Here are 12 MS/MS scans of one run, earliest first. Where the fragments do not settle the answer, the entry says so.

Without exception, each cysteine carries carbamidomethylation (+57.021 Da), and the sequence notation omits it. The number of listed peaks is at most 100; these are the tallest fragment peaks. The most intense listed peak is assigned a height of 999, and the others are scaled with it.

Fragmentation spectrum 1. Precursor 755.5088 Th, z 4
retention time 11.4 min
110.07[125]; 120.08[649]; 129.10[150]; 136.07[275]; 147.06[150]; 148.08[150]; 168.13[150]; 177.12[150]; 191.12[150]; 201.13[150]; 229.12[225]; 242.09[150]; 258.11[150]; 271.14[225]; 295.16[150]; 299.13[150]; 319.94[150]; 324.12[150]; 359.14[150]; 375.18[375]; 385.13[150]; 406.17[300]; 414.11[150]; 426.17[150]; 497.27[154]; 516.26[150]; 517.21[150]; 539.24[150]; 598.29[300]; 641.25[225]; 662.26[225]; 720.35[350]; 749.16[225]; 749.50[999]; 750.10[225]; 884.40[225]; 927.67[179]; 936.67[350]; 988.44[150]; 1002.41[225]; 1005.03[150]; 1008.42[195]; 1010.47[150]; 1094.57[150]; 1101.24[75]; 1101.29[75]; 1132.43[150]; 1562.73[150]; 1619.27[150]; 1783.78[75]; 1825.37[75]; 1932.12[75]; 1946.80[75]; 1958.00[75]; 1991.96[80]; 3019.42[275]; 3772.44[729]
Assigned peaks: no ion series assigned
Best match: no peptide assigned

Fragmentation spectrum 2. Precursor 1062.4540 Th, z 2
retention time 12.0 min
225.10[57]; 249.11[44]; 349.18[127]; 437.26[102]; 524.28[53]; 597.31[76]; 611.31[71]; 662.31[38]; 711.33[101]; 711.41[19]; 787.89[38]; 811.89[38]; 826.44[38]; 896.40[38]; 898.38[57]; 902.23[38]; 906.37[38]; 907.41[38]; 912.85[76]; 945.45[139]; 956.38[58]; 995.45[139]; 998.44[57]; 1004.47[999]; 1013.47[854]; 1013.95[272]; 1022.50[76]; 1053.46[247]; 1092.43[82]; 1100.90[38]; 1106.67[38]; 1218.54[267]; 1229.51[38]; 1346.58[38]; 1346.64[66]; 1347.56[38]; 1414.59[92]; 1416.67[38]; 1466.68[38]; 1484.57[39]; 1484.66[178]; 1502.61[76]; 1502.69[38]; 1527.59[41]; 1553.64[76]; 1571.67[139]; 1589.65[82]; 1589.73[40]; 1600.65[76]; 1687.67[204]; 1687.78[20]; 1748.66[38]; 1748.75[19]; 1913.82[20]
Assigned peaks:
- y3+ +SSR, 349.18
- y5+ +TF, 597.31
- y8+ +AYN, 945.45
- y11+ +GES, 1218.54
- y13+ +GA, 1346.58
- y15+ +SS(ph), 1600.65
- y16+ +S, 1687.67
- y17++ +H, 912.85
- y18++ +S, 956.38
- b4+, 437.26
- b5+ +S, 524.28
- b6+ +S, 611.31
- b9+ +S(ph)GA, 906.37
- b11+ +GE, 1092.43
- b15+, 1527.59
- y16-H3PO4+, 1589.65
- y18-H3PO4++, 907.41
- parent-H3PO4++, 1013.47
- parent-H2O++, 1053.46
Best match: VISHSSS(ph)GAGESAYNTFSSR
Reliability: very likely, 90%
Next best: VISHSS(ph)SGAGESAYNTFSSR - long shot, 10%

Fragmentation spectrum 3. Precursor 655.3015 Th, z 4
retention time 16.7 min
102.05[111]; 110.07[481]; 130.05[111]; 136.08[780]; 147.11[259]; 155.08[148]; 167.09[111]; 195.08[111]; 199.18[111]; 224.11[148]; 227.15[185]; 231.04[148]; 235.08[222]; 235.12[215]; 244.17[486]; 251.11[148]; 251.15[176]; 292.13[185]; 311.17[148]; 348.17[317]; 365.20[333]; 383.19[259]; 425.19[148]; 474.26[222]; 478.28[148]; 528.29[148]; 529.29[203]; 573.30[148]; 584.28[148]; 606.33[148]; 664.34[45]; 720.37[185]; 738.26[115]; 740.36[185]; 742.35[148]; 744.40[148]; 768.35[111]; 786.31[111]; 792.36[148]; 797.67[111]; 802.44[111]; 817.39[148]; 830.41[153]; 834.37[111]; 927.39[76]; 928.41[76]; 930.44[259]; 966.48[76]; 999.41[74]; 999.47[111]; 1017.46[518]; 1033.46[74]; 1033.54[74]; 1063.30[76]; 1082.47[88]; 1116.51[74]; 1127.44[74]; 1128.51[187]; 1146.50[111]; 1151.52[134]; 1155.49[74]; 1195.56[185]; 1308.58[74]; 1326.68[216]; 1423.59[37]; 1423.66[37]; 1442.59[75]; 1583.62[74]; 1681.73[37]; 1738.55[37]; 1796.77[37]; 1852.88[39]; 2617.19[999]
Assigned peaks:
- y1+ +K, 147.11
- y4+ +HLM, 528.29
- y8+, 930.44
- y9+ +S, 1017.46
- y11+ +YQ, 1308.58
- y12+ +D, 1423.59
- b2+ +HP, 235.12
- b8+, 928.41
- b10+ +PG, 1082.47
- b11+ +I, 1195.56
- y9-H2O+, 999.47
- y10-NH3+, 1128.51
- b4-H3PO4+, 474.26
- b8-H3PO4+, 830.41
- b14-H2O++, 792.36
- internal PGID, 383.19
- imm(H), 110.07
- imm(Y), 136.08
Best match: HPRT(ph)PTSAPGIDYQSADSEHLMK
Reliability: likely, 70%
Next best: HPRTPTS(ph)APGIDYQSADSEHLMK - long shot, 15%; HPRTPT(ph)SAPGIDYQSADSEHLMK - long shot, 5%

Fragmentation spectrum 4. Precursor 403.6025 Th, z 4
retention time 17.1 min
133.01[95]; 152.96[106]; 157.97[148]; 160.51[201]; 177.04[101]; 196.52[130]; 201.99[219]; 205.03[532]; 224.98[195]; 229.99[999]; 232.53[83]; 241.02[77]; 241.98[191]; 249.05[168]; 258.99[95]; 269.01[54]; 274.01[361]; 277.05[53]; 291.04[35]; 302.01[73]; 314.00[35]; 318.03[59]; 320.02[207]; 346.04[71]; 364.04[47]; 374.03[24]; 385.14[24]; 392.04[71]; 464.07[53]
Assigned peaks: no ion series assigned
Best match: unknown

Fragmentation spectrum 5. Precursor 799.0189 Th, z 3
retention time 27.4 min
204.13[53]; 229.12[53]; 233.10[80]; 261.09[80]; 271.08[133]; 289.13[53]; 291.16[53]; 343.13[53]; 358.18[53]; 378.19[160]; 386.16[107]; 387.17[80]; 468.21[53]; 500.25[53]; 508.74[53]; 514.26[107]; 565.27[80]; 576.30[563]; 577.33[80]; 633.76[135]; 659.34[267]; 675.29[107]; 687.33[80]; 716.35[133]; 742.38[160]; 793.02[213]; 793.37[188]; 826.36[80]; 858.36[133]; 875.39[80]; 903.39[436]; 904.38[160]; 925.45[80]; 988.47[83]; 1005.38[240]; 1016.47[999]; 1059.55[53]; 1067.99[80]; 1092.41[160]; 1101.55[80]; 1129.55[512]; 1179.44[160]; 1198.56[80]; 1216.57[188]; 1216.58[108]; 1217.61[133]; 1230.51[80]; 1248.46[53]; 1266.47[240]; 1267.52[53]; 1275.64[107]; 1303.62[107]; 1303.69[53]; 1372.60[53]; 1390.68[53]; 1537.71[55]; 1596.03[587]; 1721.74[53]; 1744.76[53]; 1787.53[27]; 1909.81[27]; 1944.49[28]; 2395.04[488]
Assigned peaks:
- y3+ +SGK, 291.16
- y4+ +S, 378.19
- y6+ +PT, 576.30
- y8+ +TT(ph), 858.36
- y9+ +M(ox), 1005.38
- y10+ +S, 1092.41
- y11+ +S, 1179.44
- y12+ +S, 1266.47
- y12++, 633.76
- y19++, 1067.99
- b2+ +ME, 261.09
- b5+ +EER, 675.29
- b7+ +VE, 903.39
- b8+ +L, 1016.47
- b8++, 508.74
- b9+ +L, 1129.55
- b9++, 565.27
- b10+ +S, 1216.58
- b11+ +S, 1303.62
- b12+ +S, 1390.68
- b13+ +M(ox), 1537.71
- y7-H3PO4+, 659.34
- y12-H2O+, 1248.46
- b10-H2O+, 1198.56
- b12-NH3++, 687.33
- b15-H3PO4+, 1721.74
- a2+, 233.10
- a7+, 875.39
- a8+, 988.47
- a9+, 1101.55
- parent-H2O+++, 793.02
- parent+, 2395.04
Best match: MEEERVELLSSSM(ox)TT(ph)PTSSGK
Reliability: very likely, 95%
Next best: none in contention

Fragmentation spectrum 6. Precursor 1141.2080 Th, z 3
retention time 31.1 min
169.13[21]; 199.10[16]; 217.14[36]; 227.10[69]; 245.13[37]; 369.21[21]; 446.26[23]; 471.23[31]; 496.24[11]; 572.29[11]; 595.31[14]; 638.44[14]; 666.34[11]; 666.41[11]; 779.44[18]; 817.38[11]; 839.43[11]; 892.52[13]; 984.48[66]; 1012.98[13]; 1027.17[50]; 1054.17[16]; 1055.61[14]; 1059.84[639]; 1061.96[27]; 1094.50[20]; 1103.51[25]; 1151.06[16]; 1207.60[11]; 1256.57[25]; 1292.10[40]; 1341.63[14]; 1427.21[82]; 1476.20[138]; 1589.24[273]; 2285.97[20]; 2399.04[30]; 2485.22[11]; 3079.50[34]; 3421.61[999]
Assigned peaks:
- y4+, 446.26
- y18++, 1061.96
- y19+ +Y, 2285.97
- y20+ +L, 2399.04
- y21++ +L, 1256.57
- y22++ +A, 1292.10
- y23++ +V, 1341.63
- y26++ +PTA, 1476.20
- y28++ +PE, 1589.24
- y28+++, 1059.84
- y29+++ +M, 1103.51
- b2+ +LM, 245.13
- b4+ +PE, 471.23
- b8+, 839.43
- y8-H3PO4+, 817.38
- y18-H3PO4++, 1012.98
- y19-H3PO4++, 1094.50
- y20-H3PO4++, 1151.06
- y21-H3PO4++, 1207.60
- y22-H3PO4+, 2485.22
- y26-H3PO4++, 1427.21
- y28-H3PO4+, 3079.50
- a2+, 217.14
- parent+, 3421.61
- internal PTAV, 369.21
- internal PEPTA, 496.24
- internal PEPTAV, 595.31
Best match: LMPEPTAVALLYAQQQQQLMHDNMGS(ph)GIEK
Reliability: very likely, 90%
Next best: none in contention

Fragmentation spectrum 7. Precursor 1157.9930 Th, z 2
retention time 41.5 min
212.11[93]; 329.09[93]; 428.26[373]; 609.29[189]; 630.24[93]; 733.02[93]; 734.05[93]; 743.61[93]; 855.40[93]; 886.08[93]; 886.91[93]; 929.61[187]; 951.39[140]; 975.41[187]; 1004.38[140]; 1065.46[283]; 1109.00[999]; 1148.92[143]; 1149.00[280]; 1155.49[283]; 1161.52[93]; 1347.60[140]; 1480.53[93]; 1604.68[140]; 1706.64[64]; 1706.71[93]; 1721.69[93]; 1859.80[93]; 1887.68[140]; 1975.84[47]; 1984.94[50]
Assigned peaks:
- y3+ +PRR, 428.26
- y4+ +T(ph), 609.29
- y9+, 1155.49
- y17+, 1975.84
- y19++ +PG, 1065.46
- b17+, 1706.71
- b18+ +T(ph), 1887.68
- y8-H2O+, 951.39
- parent-H3PO4++, 1109.00
- parent-H2O++, 1149.00
Best match: ANPGGPTSSEFDWSTGDT(ph)PRR
Reliability: very likely, 90%
Next best: none in contention

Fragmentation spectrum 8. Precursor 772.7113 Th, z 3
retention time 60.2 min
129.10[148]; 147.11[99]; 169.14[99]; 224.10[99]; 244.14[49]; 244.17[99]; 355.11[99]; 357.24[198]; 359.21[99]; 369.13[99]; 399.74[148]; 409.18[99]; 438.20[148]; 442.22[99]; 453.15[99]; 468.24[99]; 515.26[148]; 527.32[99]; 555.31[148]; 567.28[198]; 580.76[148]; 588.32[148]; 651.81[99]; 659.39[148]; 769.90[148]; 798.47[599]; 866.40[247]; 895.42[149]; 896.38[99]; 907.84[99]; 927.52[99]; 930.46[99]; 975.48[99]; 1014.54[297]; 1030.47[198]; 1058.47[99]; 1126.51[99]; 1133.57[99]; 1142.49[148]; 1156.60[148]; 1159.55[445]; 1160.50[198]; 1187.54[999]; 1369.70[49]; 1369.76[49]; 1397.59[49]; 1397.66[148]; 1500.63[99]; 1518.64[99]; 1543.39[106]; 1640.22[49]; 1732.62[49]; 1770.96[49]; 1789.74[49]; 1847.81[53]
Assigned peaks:
- y1+ +K, 147.11
- y2+ +P, 244.17
- y8+, 798.47
- y8++, 399.74
- y9+ +E, 927.52
- y10+ +S, 1014.54
- b11+, 1160.50
- b15+, 1518.64
- b9-H3PO4+, 866.40
- b11-H2O+, 1142.49
- b12-H3PO4+, 1133.57
- b15-H2O+, 1500.63
Best match: DPSVNQVGS(ph)PVAASEPSGSILPK
Reliability: likely, 65%
Next best: DPS(ph)VNQVGSPVAASEPSGSILPK - long shot, 25%

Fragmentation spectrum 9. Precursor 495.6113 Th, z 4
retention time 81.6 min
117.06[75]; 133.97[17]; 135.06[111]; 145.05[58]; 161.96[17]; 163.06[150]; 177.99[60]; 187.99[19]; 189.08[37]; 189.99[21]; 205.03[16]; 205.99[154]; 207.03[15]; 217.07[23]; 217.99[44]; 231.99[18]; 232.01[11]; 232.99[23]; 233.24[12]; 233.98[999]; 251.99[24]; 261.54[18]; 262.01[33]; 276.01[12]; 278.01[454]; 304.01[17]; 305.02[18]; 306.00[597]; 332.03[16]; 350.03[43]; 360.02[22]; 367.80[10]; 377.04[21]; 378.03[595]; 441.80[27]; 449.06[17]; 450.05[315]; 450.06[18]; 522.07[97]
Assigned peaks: no ion series assigned
Best match: no peptide assigned

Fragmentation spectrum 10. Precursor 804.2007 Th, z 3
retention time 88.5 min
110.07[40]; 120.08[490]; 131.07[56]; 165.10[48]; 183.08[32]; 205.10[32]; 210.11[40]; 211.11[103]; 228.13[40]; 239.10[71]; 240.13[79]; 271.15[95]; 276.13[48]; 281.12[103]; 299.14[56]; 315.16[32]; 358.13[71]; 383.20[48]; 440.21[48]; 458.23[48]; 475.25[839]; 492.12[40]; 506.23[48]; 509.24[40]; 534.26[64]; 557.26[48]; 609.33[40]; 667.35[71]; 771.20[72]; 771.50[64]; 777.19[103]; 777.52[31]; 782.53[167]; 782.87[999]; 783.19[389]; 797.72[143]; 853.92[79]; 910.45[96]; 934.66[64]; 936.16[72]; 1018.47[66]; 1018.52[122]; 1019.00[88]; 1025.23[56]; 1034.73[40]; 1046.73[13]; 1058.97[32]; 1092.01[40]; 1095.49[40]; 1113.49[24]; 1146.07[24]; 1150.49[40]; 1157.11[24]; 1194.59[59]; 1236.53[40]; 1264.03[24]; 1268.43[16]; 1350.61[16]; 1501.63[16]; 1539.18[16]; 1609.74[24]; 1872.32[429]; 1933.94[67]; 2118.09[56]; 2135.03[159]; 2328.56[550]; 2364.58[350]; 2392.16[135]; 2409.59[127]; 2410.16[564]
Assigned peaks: no ion series assigned
Best match: unassigned

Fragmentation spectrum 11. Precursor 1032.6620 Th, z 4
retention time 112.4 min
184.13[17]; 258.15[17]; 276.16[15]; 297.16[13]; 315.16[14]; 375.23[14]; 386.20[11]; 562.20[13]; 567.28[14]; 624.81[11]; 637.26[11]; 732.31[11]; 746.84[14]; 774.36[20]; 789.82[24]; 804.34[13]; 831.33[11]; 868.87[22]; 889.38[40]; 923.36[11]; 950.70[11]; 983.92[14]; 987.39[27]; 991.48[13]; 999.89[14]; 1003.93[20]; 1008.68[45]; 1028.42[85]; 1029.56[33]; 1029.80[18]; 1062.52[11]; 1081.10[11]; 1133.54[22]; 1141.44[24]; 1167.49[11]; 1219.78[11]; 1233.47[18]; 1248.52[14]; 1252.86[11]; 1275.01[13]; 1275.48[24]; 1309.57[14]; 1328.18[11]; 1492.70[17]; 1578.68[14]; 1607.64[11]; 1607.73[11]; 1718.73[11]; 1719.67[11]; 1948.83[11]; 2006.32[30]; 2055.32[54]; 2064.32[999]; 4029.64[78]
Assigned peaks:
- y2+ +EK, 276.16
- y3+ +V, 375.23
- y8+, 991.48
- y9+ +A, 1062.52
- y10+ +A, 1133.54
- y10++, 567.28
- y13++ +EDD, 746.84
- y14++ +D, 804.34
- y17++ +TEE, 983.92
- y23++, 1275.48
- y26+++ +GQD, 950.70
- b4+, 386.20
- b8+, 774.36
- b9+ +D, 889.38
- b14++, 732.31
- b15++ +D, 789.82
- b17++ +TG, 868.87
- y2-H2O+, 258.15
- y17-H2O+, 1948.83
- b3-H2O+, 297.16
- b16-H2O++, 831.33
- b17-H2O+, 1718.73
- b17-NH3+, 1719.67
- parent-NH3++++, 1028.42
Best match: NSIAGHGHDHDHGQDTGGSNS(ph)TEEDEDDAAMREAEVEK
Reliability: long shot, 30%
Next best: NSIAGHGHDHDHGQDTGGS(ph)NSTEEDEDDAAMREAEVEK - long shot, 30%; NSIAGHGHDHDHGQDT(ph)GGSNSTEEDEDDAAMREAEVEK - long shot, 25%; NSIAGHGHDHDHGQDTGGSNST(ph)EEDEDDAAMREAEVEK - long shot, 5%

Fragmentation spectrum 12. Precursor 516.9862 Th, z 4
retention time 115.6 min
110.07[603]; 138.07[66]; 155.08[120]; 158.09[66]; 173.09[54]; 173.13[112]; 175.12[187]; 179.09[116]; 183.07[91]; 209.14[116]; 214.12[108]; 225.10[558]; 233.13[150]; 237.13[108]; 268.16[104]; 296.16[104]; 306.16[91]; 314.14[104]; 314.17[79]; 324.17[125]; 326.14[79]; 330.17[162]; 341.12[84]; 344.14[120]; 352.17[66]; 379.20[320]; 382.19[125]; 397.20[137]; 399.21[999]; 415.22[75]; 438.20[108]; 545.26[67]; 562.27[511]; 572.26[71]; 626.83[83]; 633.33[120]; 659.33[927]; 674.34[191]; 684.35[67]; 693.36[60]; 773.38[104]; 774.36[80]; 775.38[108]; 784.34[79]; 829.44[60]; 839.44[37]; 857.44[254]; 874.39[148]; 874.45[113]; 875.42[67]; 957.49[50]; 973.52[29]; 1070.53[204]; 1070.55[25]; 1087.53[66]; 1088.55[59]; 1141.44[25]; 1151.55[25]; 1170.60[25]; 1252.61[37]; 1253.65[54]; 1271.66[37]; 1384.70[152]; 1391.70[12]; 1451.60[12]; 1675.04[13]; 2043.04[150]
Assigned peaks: no ion series assigned
Best match: no confident match

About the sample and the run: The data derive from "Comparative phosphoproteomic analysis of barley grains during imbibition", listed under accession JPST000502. The study asks how after-ripening, which reduces grain dormancy, changes phosphosignaling in barley embryos during water imbibition. Freshly harvested and after-ripened half-grains were imbibed for 0, 1, 3 and 10 h, and the phosphoproteomes of the dissected embryos were compared. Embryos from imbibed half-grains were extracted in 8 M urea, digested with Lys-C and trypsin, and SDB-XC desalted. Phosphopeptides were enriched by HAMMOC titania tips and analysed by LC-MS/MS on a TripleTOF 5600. Sample conditions: organism: Hordeum vulgare; strain: Golden Promise; material: embryo; extract: phosphopeptide enrichment (HAMMOC, titania). For digestion, trypsin was used. The mass spectrometer was TripleTOF 5600.